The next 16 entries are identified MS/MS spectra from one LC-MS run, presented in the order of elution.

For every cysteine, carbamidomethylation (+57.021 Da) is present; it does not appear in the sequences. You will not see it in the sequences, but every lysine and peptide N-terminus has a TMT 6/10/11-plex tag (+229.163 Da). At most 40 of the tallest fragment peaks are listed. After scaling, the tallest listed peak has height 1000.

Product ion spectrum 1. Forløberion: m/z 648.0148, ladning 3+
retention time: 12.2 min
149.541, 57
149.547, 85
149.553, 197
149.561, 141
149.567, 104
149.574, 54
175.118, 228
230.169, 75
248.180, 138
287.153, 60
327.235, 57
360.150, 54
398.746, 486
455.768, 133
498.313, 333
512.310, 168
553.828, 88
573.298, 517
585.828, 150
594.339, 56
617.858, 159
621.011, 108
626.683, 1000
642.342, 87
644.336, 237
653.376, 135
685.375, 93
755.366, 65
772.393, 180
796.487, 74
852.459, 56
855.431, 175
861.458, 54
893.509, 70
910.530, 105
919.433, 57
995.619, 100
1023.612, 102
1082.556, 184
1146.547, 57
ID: RPVVDGGIM[Oxidation]QAPVSDR [strong]
Peak assignments: 175.118 y1, 573.298 y5, 287.153 y5++, 644.336 y6, 772.393 y7, 919.433 y8, 1146.547 y11, 796.487 b5, 398.746 b5++, 910.530 b7, 455.768 b7++, 1023.612 b8, 512.310 b8++, 585.828 b9++, 685.375 b11++, 360.150 y3-NH3, 755.366 y7-NH3, 855.431 y8-CH4SO, 1082.556 y11-CH4SO, 893.509 b7-NH3, 995.619 a8, 626.683 precursor-CH4SO+++, 642.342 precursor-NH3+++, 230.169 tag ion

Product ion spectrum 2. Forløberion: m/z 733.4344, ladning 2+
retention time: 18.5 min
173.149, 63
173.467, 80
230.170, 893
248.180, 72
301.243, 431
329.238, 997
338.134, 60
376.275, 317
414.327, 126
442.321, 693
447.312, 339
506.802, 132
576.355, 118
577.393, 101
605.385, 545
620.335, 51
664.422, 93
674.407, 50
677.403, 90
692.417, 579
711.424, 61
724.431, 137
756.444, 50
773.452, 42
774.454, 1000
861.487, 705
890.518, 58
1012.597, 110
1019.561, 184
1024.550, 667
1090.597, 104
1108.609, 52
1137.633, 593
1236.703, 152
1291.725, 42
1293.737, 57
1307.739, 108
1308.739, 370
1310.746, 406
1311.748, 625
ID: VIYSPTEAK [very strong]
Peak assignments: 376.275 y1, 447.312 y2, 576.355 y3, 677.403 y4, 774.454 y5, 861.487 y6, 1024.550 y7, 1137.633 y8, 329.238 b1, 442.321 b2, 605.385 b3, 692.417 b4, 890.518 b6, 1019.561 b7, 1090.597 b8, 756.444 y5-H2O, 674.407 b4-H2O, 301.243 a1, 414.327 a2, 577.393 a3, 664.422 a4, 724.431 precursor-H2O++, 230.170 tag ion

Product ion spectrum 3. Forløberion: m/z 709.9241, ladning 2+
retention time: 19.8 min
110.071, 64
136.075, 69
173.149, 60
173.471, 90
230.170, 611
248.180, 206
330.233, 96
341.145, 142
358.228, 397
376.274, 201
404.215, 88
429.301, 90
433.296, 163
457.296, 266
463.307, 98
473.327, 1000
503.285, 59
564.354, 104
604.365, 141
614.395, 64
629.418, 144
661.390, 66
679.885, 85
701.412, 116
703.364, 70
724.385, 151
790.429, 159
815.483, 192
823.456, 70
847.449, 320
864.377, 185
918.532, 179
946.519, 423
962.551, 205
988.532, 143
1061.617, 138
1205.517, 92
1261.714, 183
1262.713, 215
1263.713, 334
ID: QVFGEGVPK [very strong]
Peak assignments: 376.274 y1, 473.327 y2, 629.418 y4, 815.483 y6, 962.551 y7, 1061.617 y8, 358.228 b1, 457.296 b2, 604.365 b3, 661.390 b4, 790.429 b5, 847.449 b6, 946.519 b7, 330.233 a1, 429.301 a2, 701.412 precursor-NH3++, 230.170 tag ion

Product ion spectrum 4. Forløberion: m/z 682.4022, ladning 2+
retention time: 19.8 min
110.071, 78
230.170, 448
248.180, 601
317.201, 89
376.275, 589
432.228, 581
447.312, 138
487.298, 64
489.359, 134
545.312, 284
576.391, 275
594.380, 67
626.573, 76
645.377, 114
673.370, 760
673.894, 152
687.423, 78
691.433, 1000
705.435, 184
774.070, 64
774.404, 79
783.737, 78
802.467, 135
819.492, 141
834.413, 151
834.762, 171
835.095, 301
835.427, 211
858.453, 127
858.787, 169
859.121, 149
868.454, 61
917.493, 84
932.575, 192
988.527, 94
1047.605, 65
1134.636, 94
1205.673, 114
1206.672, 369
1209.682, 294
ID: SDIQPFAK [very strong]
Peak assignments: 376.275 y1, 447.312 y2, 594.380 y3, 691.433 y4, 819.492 y5, 932.575 y6, 1047.605 y7, 317.201 b1, 432.228 b2, 545.312 b3, 673.370 b4, 917.493 b6, 988.527 b7, 802.467 y5-NH3, 645.377 a4, 673.894 precursor-NH3++, 230.170 tag ion

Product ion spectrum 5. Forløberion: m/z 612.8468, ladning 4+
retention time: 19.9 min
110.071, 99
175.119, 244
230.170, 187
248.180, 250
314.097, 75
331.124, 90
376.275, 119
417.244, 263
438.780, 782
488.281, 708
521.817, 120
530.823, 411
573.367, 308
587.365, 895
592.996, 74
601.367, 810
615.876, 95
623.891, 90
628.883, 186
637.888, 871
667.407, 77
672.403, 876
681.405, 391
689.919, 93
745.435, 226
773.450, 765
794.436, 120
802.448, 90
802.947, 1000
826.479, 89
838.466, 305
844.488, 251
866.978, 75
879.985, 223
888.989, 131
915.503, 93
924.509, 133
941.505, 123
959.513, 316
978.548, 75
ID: TSTKPSLTSQDATALALER [very strong]
Peak assignments: 175.119 y1, 417.244 y3, 488.281 y4, 601.367 y5, 672.403 y6, 773.450 y7, 844.488 y8, 959.513 y9, 438.780 b4++, 530.823 b6++, 587.365 b7++, 637.888 b8++, 681.405 b9++, 745.435 b10++, 802.947 b11++, 838.466 b12++, 888.989 b13++, 924.509 b14++, 826.479 y8-H2O, 941.505 y9-H2O, 521.817 b6-H2O++, 628.883 b8-H2O++, 794.436 b11-NH3++, 879.985 b13-H2O++, 915.503 b14-H2O++, 331.124 internal SQD, 230.170 tag ion

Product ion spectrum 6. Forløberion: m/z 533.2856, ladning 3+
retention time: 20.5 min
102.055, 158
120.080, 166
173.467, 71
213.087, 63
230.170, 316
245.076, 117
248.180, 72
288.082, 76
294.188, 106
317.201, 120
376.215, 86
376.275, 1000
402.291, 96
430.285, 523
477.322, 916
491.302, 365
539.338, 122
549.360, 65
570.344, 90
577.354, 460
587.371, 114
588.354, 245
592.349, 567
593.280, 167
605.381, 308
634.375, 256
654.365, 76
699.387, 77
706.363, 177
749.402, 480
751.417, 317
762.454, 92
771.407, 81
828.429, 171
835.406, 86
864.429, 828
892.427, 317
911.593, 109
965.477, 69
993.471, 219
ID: SIFGDDEQTK [very strong]
Peak assignments: 376.275 y1, 477.322 y2, 605.381 y3, 317.201 b1, 430.285 b2, 577.354 b3, 634.375 b4, 749.402 b5, 864.429 b6, 993.471 b7, 587.371 y3-H2O, 588.354 y3-NH3, 294.188 y3-H2O++, 402.291 a2, 549.360 a3, 965.477 a7, 245.076 internal DE, 288.082 internal GDD, 102.055 imm E, 120.080 imm F, 230.170 tag ion
Likely also present: M[Oxidation]ESLEGLTDK/3 at m/z 532.95, with 491.302 y2, 592.349 y3, 593.280 b3, 706.363 b4, 762.454 y5, 835.406 b5, 892.427 b6

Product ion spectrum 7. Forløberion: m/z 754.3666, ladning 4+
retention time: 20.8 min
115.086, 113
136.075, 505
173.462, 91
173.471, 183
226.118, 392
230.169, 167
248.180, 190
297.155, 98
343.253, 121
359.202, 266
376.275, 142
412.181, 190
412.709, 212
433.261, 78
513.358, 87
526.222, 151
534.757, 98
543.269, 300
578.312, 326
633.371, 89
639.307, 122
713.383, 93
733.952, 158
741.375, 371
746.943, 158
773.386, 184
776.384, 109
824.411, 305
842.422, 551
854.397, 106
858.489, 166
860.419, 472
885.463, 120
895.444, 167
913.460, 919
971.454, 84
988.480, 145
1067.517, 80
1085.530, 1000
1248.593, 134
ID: SFGGYTAPQADNLSQYPQSGTQQPSR [strong]
Peak assignments: 359.202 y3, 773.386 y7, 860.419 y8, 988.480 y9, 1085.530 y10, 543.269 y10++, 1248.593 y11, 578.312 b4, 741.375 b5, 842.422 b6, 913.460 b7, 971.454 y9-NH3, 1067.517 y10-H2O, 534.757 y10-NH3++, 824.411 b6-H2O, 895.444 b7-H2O, 713.383 a5, 885.463 a7, 226.118 internal PQ, 297.155 internal APQ, 412.181 internal PQAD, 526.222 internal PQADN, 639.307 internal PQADNL, 136.075 imm Y, 230.169 tag ion

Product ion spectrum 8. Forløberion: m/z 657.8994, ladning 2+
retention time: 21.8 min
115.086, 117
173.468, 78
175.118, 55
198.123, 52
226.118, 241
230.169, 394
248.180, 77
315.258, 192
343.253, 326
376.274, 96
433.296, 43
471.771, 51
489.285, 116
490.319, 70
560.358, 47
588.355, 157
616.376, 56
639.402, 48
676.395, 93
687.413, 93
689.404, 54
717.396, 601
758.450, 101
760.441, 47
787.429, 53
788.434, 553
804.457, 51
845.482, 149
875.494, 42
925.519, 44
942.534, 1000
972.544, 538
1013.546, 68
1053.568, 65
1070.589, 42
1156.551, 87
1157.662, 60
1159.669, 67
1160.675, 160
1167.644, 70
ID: LPAQWNK [very strong]
Peak assignments: 376.274 y1, 490.319 y2, 676.395 y3, 804.457 y4, 875.494 y5, 972.544 y6, 343.253 b1, 639.402 b4, 787.429 y4-NH3, 315.258 a1, 230.169 tag ion

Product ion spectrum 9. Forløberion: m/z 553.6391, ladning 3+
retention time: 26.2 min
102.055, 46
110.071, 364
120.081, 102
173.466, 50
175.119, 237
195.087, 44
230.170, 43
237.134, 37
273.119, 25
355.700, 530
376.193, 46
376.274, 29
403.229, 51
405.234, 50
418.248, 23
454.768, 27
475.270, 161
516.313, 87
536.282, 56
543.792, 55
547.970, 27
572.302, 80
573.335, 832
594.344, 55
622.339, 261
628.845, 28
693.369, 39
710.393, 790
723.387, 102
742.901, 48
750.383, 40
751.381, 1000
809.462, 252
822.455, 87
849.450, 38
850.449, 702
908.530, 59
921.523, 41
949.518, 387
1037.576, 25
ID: TSGFEVVHGLLDR [very strong]
Peak assignments: 175.119 y1, 403.229 y3, 516.313 y4, 573.335 y5, 710.393 y6, 355.700 y6++, 809.462 y7, 405.234 y7++, 908.530 y8, 454.768 y8++, 1037.576 y9, 418.248 b2, 475.270 b3, 622.339 b4, 751.381 b5, 850.449 b6, 949.518 b7, 543.792 b8++, 572.302 b9++, 628.845 b10++, 742.901 b12++, 273.119 y2-NH3, 693.369 y6-NH3, 594.344 a4, 723.387 a5, 822.455 a6, 921.523 a7, 195.087 internal HG, 237.134 internal VH, 102.055 imm E, 110.071 imm H, 120.081 imm F, 230.170 tag ion

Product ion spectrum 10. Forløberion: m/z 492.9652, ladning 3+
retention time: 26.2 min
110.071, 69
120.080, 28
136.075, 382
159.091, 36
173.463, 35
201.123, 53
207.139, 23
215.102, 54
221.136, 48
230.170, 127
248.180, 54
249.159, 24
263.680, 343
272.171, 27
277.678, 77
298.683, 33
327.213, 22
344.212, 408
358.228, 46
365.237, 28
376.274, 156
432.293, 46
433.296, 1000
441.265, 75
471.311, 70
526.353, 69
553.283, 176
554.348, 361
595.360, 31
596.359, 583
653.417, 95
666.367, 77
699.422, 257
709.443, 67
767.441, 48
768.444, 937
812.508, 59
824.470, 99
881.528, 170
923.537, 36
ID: NPIVDLYGK [very strong]
Peak assignments: 376.274 y1, 433.296 y2, 596.359 y3, 298.683 y3++, 709.443 y4, 824.470 y5, 923.537 y6, 344.212 b1, 441.265 b2, 554.348 b3, 653.417 b4, 768.444 b5, 881.528 b6, 526.353 a3, 215.102 internal VD, 136.075 imm Y, 230.170 tag ion

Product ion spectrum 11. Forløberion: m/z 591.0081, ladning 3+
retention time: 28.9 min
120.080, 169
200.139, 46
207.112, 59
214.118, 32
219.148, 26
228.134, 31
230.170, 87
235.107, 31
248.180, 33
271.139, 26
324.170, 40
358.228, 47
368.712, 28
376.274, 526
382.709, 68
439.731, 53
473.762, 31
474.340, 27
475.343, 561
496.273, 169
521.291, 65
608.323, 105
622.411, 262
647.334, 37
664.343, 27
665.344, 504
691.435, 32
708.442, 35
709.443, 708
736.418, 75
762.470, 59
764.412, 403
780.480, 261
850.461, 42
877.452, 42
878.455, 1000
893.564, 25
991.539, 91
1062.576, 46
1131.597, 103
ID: QYSGVNLASFVK [very strong]
Peak assignments: 376.274 y1, 475.343 y2, 622.411 y3, 709.443 y4, 780.480 y5, 893.564 y6, 358.228 b1, 521.291 b2, 608.323 b3, 665.344 b4, 764.412 b5, 878.455 b6, 991.539 b7, 1062.576 b8, 691.435 y4-H2O, 762.470 y5-H2O, 647.334 b4-H2O, 1131.597 b9-H2O, 736.418 a5, 850.461 a6, 200.139 internal NL-CO, 207.112 internal SF-CO, 214.118 internal VN, 228.134 internal NL, 235.107 internal SF, 271.139 internal GVN, 120.080 imm F, 230.170 tag ion

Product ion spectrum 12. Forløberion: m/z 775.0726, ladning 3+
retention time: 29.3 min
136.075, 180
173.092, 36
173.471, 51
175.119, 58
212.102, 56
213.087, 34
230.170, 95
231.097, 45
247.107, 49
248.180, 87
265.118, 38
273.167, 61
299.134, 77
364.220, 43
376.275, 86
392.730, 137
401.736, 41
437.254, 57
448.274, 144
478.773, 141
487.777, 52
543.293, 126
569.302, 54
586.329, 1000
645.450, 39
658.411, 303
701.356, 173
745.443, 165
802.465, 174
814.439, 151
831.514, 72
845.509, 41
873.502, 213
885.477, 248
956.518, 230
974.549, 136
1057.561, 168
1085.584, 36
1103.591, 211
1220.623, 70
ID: FAPISGATEYTAAIDPINSR [very strong]
Peak assignments: 175.119 y1, 586.329 y5, 701.356 y6, 814.439 y7, 885.477 y8, 956.518 y9, 1057.561 y10, 1220.623 y11, 448.274 b2, 658.411 b4, 745.443 b5, 802.465 b6, 873.502 b7, 974.549 b8, 1103.591 b9, 569.302 y5-NH3, 1085.584 b9-H2O, 845.509 a7, 173.092 internal AT, 213.087 internal DP, 231.097 internal TE, 247.107 internal YT-H2O, 265.118 internal YT, 136.075 imm Y, 230.170 tag ion

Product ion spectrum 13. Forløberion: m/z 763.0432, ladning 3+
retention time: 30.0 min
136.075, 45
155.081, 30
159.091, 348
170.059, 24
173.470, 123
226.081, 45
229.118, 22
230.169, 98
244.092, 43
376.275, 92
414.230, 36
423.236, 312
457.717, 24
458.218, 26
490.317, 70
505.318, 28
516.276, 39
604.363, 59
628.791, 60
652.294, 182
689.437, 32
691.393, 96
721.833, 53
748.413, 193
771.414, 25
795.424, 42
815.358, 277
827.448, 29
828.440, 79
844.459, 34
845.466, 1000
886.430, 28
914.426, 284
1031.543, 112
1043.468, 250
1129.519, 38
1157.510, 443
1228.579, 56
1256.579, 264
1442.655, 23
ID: FCDYVENVWPGSNNK [very strong]
Peak assignments: 376.275 y1, 490.317 y2, 604.363 y3, 691.393 y4, 748.413 y5, 845.466 y6, 423.236 y6++, 1031.543 y7, 516.276 y7++, 652.294 b3, 815.358 b4, 914.426 b5, 1043.468 b6, 1157.510 b7, 1256.579 b8, 1442.655 b9, 827.448 y6-H2O, 828.440 y6-NH3, 414.230 y6-H2O++, 886.430 a5, 1129.519 a7, 1228.579 a8, 155.081 internal PG, 226.081 internal EN-H2O, 229.118 internal VE, 244.092 internal EN, 136.075 imm Y, 159.091 imm W, 230.169 tag ion

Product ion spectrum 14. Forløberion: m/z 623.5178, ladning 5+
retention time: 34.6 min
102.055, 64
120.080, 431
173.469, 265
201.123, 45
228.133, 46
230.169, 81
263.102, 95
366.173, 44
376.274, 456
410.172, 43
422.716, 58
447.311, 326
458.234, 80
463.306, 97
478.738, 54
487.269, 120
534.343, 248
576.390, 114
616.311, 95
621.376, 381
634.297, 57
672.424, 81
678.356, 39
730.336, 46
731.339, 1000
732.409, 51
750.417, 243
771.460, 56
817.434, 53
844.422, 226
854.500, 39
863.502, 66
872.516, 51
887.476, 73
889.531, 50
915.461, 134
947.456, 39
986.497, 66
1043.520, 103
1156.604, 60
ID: GAEEDLAAGINTNQEVFDFLESSAK [very strong]
Peak assignments: 376.274 y1, 447.311 y2, 534.343 y3, 621.376 y4, 750.417 y5, 863.502 y6, 487.269 b3, 616.311 b4, 731.339 b5, 844.422 b6, 915.461 b7, 986.497 b8, 1043.520 b9, 1156.604 b10, 732.409 y5-H2O, 228.133 internal IN, 263.102 internal FD, 410.172 internal FDF, 102.055 imm E, 120.080 imm F, 230.169 tag ion

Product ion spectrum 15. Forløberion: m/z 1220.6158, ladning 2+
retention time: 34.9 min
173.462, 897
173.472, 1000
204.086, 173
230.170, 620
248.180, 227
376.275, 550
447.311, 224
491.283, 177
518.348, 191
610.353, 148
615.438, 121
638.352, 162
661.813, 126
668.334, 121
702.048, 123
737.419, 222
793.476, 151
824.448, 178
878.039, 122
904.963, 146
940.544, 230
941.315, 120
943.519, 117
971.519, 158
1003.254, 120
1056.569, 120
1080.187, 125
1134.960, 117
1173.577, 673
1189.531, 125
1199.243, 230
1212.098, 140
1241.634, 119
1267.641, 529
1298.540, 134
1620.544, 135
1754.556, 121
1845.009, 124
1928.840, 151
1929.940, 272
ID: GFGFVSFSDPDDFFQAAK [very strong]
Peak assignments: 376.275 y1, 447.311 y2, 518.348 y3, 793.476 y5, 940.544 y6, 1267.641 y9, 491.283 b3, 638.352 b4, 737.419 b5, 824.448 b6, 971.519 b7, 1173.577 b9, 610.353 a4, 943.519 a7, 1212.098 precursor-NH3++, 230.170 tag ion

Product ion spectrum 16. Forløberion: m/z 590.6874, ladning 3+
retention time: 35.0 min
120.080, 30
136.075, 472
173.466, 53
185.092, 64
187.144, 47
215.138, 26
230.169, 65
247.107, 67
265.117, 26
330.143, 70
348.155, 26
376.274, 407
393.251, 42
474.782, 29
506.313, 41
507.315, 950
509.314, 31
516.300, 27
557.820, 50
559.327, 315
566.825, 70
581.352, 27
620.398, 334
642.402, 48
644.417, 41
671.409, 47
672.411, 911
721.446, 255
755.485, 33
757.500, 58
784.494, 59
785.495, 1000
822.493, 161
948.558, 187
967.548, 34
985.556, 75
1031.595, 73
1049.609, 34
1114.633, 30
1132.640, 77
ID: SLELIYTTLMK [very strong]
Peak assignments: 376.274 y1, 507.315 y2, 620.398 y3, 721.446 y4, 822.493 y5, 985.556 y6, 559.327 b3, 672.411 b4, 785.495 b5, 948.558 b6, 1049.609 b7, 967.548 y6-H2O, 1031.595 b7-H2O, 1132.640 b8-H2O, 644.417 a4, 757.500 a5, 187.144 internal TL-CO, 215.138 internal TL, 247.107 internal YT-H2O, 265.117 internal YT, 136.075 imm Y, 230.169 tag ion

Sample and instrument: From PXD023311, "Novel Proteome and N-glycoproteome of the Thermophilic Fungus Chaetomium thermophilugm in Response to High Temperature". The sample was taken from Thermochaetoides thermophila. Conditions of this sample: strain: CGMCC 3.17990; material: mycelium; medium: CCM medium; time: 3 days growth; temperature: 30, 50 and 55 °C mixed in one TMT set; fraction: 8. Digestion: trypsin. Which instrument and fragmentation? Q Exactive Plus and HCD.